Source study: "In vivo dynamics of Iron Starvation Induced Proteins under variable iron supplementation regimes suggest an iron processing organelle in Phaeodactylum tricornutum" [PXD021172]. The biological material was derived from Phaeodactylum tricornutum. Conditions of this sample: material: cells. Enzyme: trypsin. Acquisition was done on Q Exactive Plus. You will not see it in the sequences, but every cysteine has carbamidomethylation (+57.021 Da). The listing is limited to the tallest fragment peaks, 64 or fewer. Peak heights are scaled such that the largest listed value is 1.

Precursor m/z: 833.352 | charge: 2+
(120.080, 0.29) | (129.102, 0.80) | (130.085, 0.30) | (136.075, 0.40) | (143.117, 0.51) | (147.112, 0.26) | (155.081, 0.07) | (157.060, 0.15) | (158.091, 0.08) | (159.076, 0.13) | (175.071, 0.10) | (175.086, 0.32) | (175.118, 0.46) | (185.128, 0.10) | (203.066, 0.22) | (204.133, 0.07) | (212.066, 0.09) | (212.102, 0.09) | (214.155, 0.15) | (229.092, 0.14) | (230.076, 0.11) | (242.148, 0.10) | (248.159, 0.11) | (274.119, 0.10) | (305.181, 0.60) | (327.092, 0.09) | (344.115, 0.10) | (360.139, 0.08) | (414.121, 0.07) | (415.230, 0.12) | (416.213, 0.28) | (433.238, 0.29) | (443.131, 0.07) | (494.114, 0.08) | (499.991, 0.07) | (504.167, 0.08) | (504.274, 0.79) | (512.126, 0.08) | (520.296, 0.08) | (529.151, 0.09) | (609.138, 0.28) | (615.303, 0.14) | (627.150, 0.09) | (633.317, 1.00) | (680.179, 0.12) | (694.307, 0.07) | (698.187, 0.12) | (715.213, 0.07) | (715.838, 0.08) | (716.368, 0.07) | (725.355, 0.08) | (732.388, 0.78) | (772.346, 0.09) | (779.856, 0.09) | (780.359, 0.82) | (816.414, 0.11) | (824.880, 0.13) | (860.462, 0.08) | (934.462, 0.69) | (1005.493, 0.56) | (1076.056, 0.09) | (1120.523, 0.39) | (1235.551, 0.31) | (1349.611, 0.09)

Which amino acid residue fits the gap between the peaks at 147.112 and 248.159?
gap=101.047; residue=threonine (T); residue mass=101.048

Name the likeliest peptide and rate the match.
SDNNDDAW(ox)VEAQGTK
P(correct): 90%

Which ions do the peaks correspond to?
  129.102 y1-H2O
  130.085 y1-NH3
  147.112 y1
  159.076 int(GT)
  175.071 a2
  203.066 b2
  229.092 int(NN)
  230.076 int(DN)
  248.159 y2
  274.119 int(AW(ox))
  305.181 y3
  414.121 b4-NH3
  415.230 y4-H2O
  416.213 y4-NH3
  433.238 y4
  504.167 int(DDAW(ox))
  504.274 y5
  529.151 b5-NH3
  615.303 y6-H2O
  633.317 y6
  715.213 b7-NH3
  732.388 y7
  934.462 y8
  1005.493 y9
  1120.523 y10
  1235.551 y11

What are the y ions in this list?
y1, y2, y3, y4, y5, y6, y7, y8, y9, y10 and y11.

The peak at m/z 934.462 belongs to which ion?
m/z 934.462 corresponds to y8, i.e. the last 8 residues (WVEAQGTK), charge 1+.

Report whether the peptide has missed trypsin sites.
There are none.

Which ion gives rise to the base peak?
The ion observed at m/z 633.317 is y6. It represents the last 6 residues (EAQGTK), charge 1+.